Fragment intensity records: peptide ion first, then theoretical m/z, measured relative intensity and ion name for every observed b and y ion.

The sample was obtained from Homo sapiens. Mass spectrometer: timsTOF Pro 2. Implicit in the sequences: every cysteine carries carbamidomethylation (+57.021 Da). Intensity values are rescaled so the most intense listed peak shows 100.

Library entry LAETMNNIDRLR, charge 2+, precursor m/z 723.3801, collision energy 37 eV
[
	314.171  100 b3
	415.219  29 b4
	444.304  65 y3
	546.259  65 b5
	559.331  43 y4
	786.458  12 y6
	1002.456  26 b9
]

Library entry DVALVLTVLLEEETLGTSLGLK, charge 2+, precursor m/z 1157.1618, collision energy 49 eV
[
	399.224  84 b4
	498.292  40 b5
	517.334  44 y5
	611.376  100 b6
	618.382  55 y6
	675.404  25 y7
	712.424  75 b7
	788.488  20 y8
	811.492  64 b8
	889.535  45 y9
	924.576  44 b9
	1018.578  40 y10
	1037.661  44 b10
	1147.620  42 y11
	1276.663  84 y12
	1295.746  40 b12
	1389.747  38 y13
	1601.900  24 y15
]

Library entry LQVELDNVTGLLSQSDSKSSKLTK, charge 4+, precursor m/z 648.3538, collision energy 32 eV
[
	242.150  55 b2
	248.160  58 y2
	341.218  50 b3
	361.245  15 y3
	439.769  12 y8++
	489.340  58 y4
	540.798  16 y10++
	576.372  27 y5
	583.345  62 b5
	604.828  100 y11++
	648.344  59 y12++
	663.404  92 y6
	698.372  27 b6
	704.886  62 y13++
	761.428  52 y14++
	789.938  80 y15++
	812.415  46 b7
	840.462  84 y16++
	878.531  51 y8
	911.483  55 b8
	947.018  12 y18++
	1051.534  12 b20++
	1069.552  41 b10
	1080.589  59 y10
	1208.648  12 y11
	1295.680  19 y12
]

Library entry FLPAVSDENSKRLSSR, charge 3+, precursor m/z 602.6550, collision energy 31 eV
[
	261.160  45 b2
	462.267  19 y4
	474.273  16 y8++
	528.318  8 b5
	538.794  40 y9++
	596.307  51 y10++
	639.823  100 y11++
	689.358  90 y12++
	724.876  84 y13++
	773.403  51 y14++
	947.538  8 y8
	1076.581  16 y9
]

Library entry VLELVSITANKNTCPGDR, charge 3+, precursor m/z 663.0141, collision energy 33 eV
[
	342.202  100 b3
	444.220  57 y4
	455.286  66 b4
	474.222  53 y8++
	604.251  25 y5
	617.286  49 y11++
	705.298  11 y6
	717.344  71 y13++
	766.878  37 y14++
	819.341  14 y7
	823.420  22 y15++
	887.941  63 y16++
	944.483  48 y17++
	947.436  12 y8
	1061.479  33 y9
	1233.564  48 y11
	1433.680  11 y13
]

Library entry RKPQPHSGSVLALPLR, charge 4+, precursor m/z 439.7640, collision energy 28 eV
[
	288.203  52 y2
	304.187  81 b5++
	372.717  41 b6++
	382.256  72 b3
	385.256  38 y3
	416.233  100 b7++
	444.744  17 b8++
	488.260  66 b9++
	510.315  48 b4
	537.794  86 b10++
	569.377  67 y5
	682.461  44 y6
	744.426  53 b6
]

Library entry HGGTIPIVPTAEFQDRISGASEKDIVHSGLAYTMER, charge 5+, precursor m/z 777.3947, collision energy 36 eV
[
	466.241  23 b5
	582.777  70 y10++
	676.378  100 b7
	775.446  53 b8
	940.456  47 y8
]

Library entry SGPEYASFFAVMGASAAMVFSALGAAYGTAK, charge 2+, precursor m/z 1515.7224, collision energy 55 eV
[
	376.219  42 y4
	738.378  19 y8
	1156.531  100 b11
	1386.709  74 y14
	1528.783  40 y16
]

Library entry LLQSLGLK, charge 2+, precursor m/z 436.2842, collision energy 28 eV
[
	260.197  28 y2
	317.218  38 y3
	355.234  5 b3
	430.302  26 y4
	517.334  51 y5
	645.393  100 y6
	758.477  22 y7
]

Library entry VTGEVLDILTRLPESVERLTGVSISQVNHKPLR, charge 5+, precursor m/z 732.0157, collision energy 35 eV
[
	325.708  38 y5++
	382.730  53 y6++
	385.256  94 y3
	387.187  27 b4
	432.264  100 y7++
	513.351  10 y4
	539.809  52 y9++
	596.352  78 y10++
	650.410  36 y5
	717.912  11 y13++
	764.453  39 y6
	824.978  37 y15++
	861.985  10 b16++
	863.521  33 y7
	940.535  51 b9
	991.580  48 y8
	1060.600  46 y19++
	1061.099  56 b19++
	1140.134  10 b21++
	1189.668  24 b22++
	1230.190  53 y22++
	1308.241  24 y23++
]

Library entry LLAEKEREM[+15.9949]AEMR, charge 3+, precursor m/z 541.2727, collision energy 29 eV
[
	298.213  15 b3
	306.159  24 y2
	427.255  5 b4
	435.202  28 y3
	469.713  12 y7++
	506.239  15 y4
	534.234  38 y8++
	598.282  38 y9++
	658.829  12 b11++
	662.803  84 y10++
	698.321  100 y11++
	724.350  23 b12++
	754.863  43 y12++
]

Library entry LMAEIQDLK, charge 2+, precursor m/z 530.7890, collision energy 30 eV
[
	245.132  29 b2
	260.197  46 y2
	375.224  54 y3
	445.212  30 b4
	503.282  23 y4
	616.366  37 y5
	686.354  26 b6
	745.409  34 y6
	816.446  100 y7
	947.487  16 y8
]

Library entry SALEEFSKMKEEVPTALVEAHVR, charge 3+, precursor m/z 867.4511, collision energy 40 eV
[
	272.160  86 b3
	401.203  72 b4
	411.246  73 y3
	412.243  99 y7++
	447.761  13 y8++
	482.283  29 y4
	498.285  36 y9++
	530.246  55 b5
	546.812  42 y10++
	596.346  98 y11++
	611.326  33 y5
	677.314  55 b6
	710.394  17 y6
	754.869  27 b13++
	823.478  13 y7
	854.956  58 y15++
	894.516  14 y8
	919.004  27 y16++
	995.563  31 y9
	1023.482  25 b9
	1092.616  100 y10
	1213.617  39 b22++
]

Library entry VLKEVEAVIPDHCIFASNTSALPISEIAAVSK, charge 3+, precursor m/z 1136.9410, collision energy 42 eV
[
	234.145  47 y2
	404.250  26 y4
	475.287  36 y5
	569.366  27 b5
	769.445  37 b7
	802.429  30 b14++
	868.514  12 b8
	981.598  26 b9
	1012.019  44 b18++
	1014.583  12 y10
	1062.543  14 b19++
	1106.059  16 b20++
	1127.667  14 y11
	1193.678  28 b11
	1198.120  74 b22++
	1198.704  16 y12
	1214.612  42 y23++
	1285.736  12 y13
	1303.188  12 b24++
	1330.737  100 b12
	1386.784  14 y14
	1500.827  53 y15
	1538.805  15 b29++
]